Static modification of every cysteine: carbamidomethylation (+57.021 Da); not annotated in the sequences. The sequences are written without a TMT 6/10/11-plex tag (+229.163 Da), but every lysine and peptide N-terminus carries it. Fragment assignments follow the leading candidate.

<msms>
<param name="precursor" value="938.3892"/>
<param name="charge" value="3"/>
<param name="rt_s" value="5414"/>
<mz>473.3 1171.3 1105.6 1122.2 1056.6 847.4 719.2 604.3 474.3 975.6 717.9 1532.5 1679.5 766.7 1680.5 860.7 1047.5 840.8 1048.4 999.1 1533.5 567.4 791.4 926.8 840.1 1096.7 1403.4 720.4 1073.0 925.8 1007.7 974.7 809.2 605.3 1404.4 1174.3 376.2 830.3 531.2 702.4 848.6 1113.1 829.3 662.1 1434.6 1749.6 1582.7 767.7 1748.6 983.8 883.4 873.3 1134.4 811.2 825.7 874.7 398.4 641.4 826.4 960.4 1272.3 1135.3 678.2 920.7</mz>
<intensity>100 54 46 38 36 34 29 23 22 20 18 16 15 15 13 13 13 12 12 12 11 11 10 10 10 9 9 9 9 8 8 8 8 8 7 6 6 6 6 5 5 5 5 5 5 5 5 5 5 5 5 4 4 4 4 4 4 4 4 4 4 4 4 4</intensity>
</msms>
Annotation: 376.2 (y1), 473.3 (y2), 604.3 (y3), 719.2 (y4), 847.4 (y5), 960.4 (y6), 1047.5 (y7), 641.4 (y9^2+), 567.4 (b3), 1272.3 (b8), 1403.4 (b9), 1532.5 (b10), 766.7 (b10^2+), 1679.5 (b11), 840.1 (b11^2+), 1105.6 (b16^2+), 1171.3 (b17^2+), 829.3 (y5-18), 398.4 (b2-98), 1174.3 (b8-98), 1434.6 (b10-98), 717.9 (b10-98^2+), 791.4 (b11-98^2+), 1748.6 (b12-18), 874.7 (b12-18^2+), 999.1 (b15-98^2+), 1056.6 (b16-98^2+), 1122.2 (b17-98^2+), 474.3 (y2 isotope), 605.3 (y3 isotope), 720.4 (y4 isotope), 848.6 (y5 isotope), 1404.4 (b9 isotope), 1533.5 (b10 isotope), 1680.5 (b11 isotope), 1749.6 (b12-18 isotope)
Proposed sequence: S(ph)VAS(ph)NQS(ph)EMEFSSLQDMPK
ID confidence: fairly confident
Share of listed intensity explained: 76%; Cleavages seen: 12 of 18; Stretches of unproven order: S1-A3, S4-E8

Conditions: Taxonomy: Homo sapiens. Sample conditions: strain: HEK293T; material: cells; extract: phosphopeptide enrichment (Fe-NTA); fraction: 4. Peptides were produced with trypsin as the protease. MS instrument: Orbitrap Fusion Lumos | fragmentation: CID. Fragment m/z values are accurate only to about 0.5.